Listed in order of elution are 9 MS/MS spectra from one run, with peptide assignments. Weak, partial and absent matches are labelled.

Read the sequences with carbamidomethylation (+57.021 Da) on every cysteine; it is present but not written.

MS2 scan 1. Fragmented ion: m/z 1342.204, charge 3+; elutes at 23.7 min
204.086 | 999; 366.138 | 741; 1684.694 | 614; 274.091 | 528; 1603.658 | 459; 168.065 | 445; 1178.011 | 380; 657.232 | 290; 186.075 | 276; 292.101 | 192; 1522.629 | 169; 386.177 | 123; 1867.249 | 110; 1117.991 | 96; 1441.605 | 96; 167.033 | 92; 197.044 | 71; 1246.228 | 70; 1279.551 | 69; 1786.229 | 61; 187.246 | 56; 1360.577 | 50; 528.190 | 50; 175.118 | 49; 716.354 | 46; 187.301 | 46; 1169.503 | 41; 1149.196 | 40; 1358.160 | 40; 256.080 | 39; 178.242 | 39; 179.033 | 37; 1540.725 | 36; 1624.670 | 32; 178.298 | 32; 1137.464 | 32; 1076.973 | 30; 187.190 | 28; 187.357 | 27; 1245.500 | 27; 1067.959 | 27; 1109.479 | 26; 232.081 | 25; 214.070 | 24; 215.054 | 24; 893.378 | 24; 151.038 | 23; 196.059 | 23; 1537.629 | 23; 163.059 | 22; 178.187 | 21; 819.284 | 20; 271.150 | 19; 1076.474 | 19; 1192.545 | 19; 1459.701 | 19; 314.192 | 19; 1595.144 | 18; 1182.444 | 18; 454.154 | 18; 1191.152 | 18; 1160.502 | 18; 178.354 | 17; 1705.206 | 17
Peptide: RNDAGSYECEIQNPASAN(HexNAc3Hex6NeuAc1)R - very likely
Backbone bonds with an ion: 6 of 18
Precursor neutral mass: 4023.590 Da
Marked peaks:
mz,ion
204.086,HexNAc
366.138,HexHexNAc
274.091,NeuAc-H2O
168.065,HexNAc-2H2O
1178.011,Y1++
657.232,HexHexNAcNeuAc
186.075,HexNAc-H2O
292.101,NeuAc
1522.629,Y5++
386.177,b3
1441.605,Y4++
1279.551,Y2++
1360.577,Y3++
528.190,Hex2HexNAc
175.118,y1
1076.973,Y0++ 13C
893.378,b8
1537.629,b13
271.150,b2
1076.474,Y0++
1182.444,b10

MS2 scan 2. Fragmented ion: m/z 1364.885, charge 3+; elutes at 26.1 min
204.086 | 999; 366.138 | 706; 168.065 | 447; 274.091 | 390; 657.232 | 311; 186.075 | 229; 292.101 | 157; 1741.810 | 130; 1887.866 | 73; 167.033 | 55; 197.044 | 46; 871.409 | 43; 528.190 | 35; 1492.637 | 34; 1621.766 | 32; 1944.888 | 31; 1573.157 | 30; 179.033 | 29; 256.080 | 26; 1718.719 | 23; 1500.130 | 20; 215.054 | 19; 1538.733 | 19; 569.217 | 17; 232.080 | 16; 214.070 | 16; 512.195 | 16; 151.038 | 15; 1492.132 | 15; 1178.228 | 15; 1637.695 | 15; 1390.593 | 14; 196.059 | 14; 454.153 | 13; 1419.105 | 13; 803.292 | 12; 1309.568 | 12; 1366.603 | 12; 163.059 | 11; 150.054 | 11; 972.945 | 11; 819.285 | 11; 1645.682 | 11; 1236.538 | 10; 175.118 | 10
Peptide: unknown
Precursor neutral mass: 4091.633 Da

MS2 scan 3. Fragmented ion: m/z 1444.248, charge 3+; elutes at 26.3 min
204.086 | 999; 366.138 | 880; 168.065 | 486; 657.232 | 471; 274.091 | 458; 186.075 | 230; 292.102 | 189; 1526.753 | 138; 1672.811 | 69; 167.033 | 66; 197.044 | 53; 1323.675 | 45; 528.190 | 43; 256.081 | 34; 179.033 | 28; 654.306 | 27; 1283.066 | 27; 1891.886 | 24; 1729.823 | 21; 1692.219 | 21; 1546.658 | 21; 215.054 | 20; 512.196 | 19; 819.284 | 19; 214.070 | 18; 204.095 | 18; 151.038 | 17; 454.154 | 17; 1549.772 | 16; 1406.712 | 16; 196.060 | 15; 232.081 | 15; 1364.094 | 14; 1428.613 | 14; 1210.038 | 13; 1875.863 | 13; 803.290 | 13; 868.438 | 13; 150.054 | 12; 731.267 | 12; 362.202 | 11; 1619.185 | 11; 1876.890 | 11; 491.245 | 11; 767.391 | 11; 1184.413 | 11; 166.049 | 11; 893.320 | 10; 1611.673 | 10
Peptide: IVN(HexNAc5Hex6Fuc1NeuAc3)ETLYENTK - very likely
Backbone bonds with an ion: 5 of 10
Precursor neutral mass: 4329.722 Da
Marked peaks:
mz,ion
204.086,HexNAc
366.138,HexHexNAc
168.065,HexNAc-2H2O
657.232,HexHexNAcNeuAc
274.091,NeuAc-H2O
186.075,HexNAc-H2O
292.102,NeuAc
1526.753,Y1
1672.811,Y1+Fuc
1323.675,Y0
528.190,Hex2HexNAc
654.306,y5
1891.886,Y3
1729.823,Y2
512.196,HexHexNAcFuc
868.438,y7
362.202,y3
491.245,y4
767.391,y6

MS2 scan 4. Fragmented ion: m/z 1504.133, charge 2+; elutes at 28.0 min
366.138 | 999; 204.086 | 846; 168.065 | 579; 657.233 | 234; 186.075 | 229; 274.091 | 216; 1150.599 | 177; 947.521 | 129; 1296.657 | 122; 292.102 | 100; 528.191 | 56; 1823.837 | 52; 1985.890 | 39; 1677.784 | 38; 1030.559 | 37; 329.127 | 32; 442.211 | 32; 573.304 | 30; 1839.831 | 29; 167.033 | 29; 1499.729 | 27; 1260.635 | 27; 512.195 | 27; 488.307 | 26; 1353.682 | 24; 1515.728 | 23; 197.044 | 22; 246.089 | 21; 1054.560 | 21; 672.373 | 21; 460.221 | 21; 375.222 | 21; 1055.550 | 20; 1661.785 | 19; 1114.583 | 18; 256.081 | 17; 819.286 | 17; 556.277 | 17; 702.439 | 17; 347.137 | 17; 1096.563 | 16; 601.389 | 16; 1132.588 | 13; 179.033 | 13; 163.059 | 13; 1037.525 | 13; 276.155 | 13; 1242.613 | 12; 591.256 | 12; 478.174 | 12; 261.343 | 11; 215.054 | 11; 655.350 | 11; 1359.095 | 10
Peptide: N(HexNAc4Hex5Fuc1NeuAc1)MTLLVEK - very likely
Backbone bonds with an ion: 5 of 7
Precursor neutral mass: 3006.251 Da
Marked peaks:
mz,ion
366.138,HexHexNAc
204.086,HexNAc
168.065,HexNAc-2H2O
657.233,HexHexNAcNeuAc
186.075,HexNAc-H2O
274.091,NeuAc-H2O
1150.599,Y1
947.521,Y0
1296.657,Y1+Fuc
292.102,NeuAc
528.191,Hex2HexNAc
1677.784,Y4
329.127,b3-H2O
442.211,b4-H2O
573.304,b5
1839.831,Y5
1499.729,Y2+Fuc
512.195,HexHexNAcFuc
488.307,y4
1353.682,Y2
1515.728,Y3
246.089,b2
672.373,b6
460.221,b4
375.222,y3
556.277,b5-NH3
702.439,y6
347.137,b3
601.389,y5
276.155,y2
655.350,b6-NH3

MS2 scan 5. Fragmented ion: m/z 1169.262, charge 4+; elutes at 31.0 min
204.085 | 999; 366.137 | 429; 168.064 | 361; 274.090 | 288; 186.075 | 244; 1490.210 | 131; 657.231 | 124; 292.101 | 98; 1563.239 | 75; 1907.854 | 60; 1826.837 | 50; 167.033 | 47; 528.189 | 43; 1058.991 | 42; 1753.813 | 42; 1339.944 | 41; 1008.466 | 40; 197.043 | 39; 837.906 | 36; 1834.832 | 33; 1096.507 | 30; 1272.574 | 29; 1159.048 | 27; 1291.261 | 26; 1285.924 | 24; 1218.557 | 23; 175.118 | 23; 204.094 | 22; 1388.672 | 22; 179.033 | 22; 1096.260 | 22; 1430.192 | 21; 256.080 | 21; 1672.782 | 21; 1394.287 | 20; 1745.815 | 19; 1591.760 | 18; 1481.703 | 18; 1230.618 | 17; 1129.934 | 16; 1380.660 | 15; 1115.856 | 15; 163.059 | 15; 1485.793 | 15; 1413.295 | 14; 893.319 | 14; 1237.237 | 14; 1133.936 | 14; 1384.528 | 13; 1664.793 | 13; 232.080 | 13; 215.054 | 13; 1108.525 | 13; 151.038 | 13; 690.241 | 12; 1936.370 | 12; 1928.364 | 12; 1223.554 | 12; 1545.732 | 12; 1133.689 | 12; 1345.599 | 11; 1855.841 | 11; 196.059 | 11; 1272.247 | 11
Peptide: FVNVTVTPEDQCRPNNVCTGVLTR + an N-glycan of composition HexNAc4Hex4Fuc1NeuAc1 (+1897.682 Da) (site open) - very likely
Precursor neutral mass: 4673.019 Da
Marked peaks:
mz,ion
204.085,HexNAc
366.137,HexHexNAc
168.064,HexNAc-2H2O
274.090,NeuAc-H2O
186.075,HexNAc-H2O
1490.210,Y1++
657.231,HexHexNAcNeuAc
292.101,NeuAc
1563.239,Y1+Fuc++
528.189,Hex2HexNAc
1058.991,y18++
1753.813,Y4++
1008.466,y17++
837.906,y14++
1834.832,Y5++
1159.048,y20++
175.118,y1
1388.672,Y0++
1672.782,Y3++
1591.760,Y2++
1108.525,y19++
1223.554,Y5+++

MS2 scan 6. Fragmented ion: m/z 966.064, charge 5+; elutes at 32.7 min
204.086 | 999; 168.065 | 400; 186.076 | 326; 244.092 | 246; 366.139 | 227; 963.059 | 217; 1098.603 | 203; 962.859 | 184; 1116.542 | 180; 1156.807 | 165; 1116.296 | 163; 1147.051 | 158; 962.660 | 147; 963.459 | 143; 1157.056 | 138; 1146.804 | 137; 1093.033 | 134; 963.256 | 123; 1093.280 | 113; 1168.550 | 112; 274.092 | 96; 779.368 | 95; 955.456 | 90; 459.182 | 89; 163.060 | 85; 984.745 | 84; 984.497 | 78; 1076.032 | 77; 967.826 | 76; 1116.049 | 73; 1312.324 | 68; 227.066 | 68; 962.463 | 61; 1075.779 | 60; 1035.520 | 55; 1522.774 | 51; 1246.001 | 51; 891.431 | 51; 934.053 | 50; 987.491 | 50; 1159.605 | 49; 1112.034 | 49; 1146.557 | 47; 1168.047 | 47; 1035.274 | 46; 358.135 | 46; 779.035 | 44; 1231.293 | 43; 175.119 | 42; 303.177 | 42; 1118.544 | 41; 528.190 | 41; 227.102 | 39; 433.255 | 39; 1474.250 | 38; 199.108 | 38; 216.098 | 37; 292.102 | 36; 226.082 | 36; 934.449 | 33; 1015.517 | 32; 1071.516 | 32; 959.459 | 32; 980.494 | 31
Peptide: unknown
Precursor neutral mass: 4825.284 Da

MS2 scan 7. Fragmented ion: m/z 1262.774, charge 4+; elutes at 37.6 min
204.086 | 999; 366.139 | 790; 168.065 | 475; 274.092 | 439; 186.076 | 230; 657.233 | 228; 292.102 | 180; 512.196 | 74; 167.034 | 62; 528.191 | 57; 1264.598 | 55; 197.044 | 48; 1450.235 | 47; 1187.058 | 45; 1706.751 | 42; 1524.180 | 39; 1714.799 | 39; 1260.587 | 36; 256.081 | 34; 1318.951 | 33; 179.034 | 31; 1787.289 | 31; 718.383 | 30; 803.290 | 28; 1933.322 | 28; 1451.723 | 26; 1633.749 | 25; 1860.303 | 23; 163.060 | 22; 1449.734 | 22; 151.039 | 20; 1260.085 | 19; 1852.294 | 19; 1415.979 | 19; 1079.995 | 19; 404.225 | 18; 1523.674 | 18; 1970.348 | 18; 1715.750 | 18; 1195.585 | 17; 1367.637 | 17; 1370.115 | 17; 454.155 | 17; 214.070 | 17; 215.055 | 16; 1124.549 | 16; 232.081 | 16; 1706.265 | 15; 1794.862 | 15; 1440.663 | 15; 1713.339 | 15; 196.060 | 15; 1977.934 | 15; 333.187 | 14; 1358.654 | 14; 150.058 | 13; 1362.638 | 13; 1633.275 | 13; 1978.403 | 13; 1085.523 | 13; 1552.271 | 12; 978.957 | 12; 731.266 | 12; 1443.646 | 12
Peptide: ITPNNN(HexNAc5Hex7Fuc1NeuAc2)GTYACFVSNLATGR - very likely
Backbone bonds with an ion: 6 of 19
Precursor neutral mass: 5047.067 Da
Marked peaks:
mz,ion
204.086,HexNAc
366.139,HexHexNAc
168.065,HexNAc-2H2O
274.092,NeuAc-H2O
186.076,HexNAc-H2O
657.233,HexHexNAcNeuAc
292.102,NeuAc
512.196,HexHexNAcFuc
528.191,Hex2HexNAc
1187.058,Y1++
1260.587,Y1+Fuc++ 13C
718.383,y7
1260.085,Y1+Fuc++
404.225,y4
1195.585,y11
1124.549,y10
333.187,y3
1358.654,y12
1085.523,Y0++

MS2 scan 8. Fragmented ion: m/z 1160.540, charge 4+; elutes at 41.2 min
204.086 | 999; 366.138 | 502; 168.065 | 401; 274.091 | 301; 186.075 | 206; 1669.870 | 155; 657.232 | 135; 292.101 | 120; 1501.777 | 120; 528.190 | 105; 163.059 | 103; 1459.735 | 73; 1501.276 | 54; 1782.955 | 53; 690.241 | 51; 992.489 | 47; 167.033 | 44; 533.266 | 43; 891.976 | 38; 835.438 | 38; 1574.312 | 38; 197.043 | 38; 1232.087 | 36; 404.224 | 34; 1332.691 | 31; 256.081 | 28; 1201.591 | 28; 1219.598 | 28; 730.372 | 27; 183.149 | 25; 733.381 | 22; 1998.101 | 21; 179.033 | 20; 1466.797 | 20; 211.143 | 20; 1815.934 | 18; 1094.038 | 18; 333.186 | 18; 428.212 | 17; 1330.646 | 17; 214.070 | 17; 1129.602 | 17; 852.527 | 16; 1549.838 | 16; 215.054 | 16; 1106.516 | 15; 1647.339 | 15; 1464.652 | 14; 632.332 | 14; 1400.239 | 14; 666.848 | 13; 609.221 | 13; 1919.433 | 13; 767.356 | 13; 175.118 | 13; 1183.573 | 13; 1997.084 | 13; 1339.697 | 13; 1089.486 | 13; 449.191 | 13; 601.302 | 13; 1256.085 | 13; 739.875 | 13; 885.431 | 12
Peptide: unidentified
Precursor neutral mass: 4638.131 Da

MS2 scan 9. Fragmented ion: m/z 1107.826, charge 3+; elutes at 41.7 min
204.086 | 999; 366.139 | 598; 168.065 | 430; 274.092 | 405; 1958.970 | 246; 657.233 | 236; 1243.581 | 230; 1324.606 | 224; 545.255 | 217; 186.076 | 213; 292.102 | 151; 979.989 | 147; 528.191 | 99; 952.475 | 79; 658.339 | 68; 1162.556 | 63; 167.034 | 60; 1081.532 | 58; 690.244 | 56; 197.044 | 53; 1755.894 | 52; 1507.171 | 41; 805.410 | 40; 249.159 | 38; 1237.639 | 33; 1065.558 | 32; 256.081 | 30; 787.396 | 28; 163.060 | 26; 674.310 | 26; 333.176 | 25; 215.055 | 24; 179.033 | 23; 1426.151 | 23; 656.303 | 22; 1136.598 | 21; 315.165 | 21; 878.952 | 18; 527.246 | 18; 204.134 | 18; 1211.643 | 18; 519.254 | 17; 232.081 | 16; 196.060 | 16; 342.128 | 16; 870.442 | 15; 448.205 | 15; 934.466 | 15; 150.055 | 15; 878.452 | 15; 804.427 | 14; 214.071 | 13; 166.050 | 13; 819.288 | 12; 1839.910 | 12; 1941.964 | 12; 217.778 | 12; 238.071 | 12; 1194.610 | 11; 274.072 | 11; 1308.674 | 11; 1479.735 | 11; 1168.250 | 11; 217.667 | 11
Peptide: YLGNATAIFFLPDEGK with an N-glycan of about 1566 Da, composition not settled - very likely
Precursor neutral mass: 3320.456 Da
Marked peaks:
mz,ion
204.086,HexNAc
366.139,HexHexNAc
168.065,HexNAc-2H2O
1958.970,Y1
1243.581,Y4++
1324.606,Y5++
545.255,y5
186.076,HexNAc-H2O
979.989,Y1++
528.191,Hex2HexNAc
952.475,y8
658.339,y6
1162.556,Y3++
1081.532,b10-NH3
1755.894,Y0
805.410,y7
249.159,a2
1237.639,y11
1065.558,y9
787.396,b8-NH3
674.310,b7-NH3
333.176,y3
1136.598,y10
315.165,y3-H2O
878.952,Y0++ 13C
527.246,y5-H2O
204.134,y2
1211.643,b11
519.254,b5
342.128,internal PDE
448.205,y4
934.466,b9-NH3
878.452,Y0++
804.427,b8
1194.610,b11-NH3
1479.735,y14

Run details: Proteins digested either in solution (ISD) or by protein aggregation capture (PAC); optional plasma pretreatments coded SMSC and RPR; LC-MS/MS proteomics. Enzymatic digestion was performed using trypsin. Fragmentation: HCD.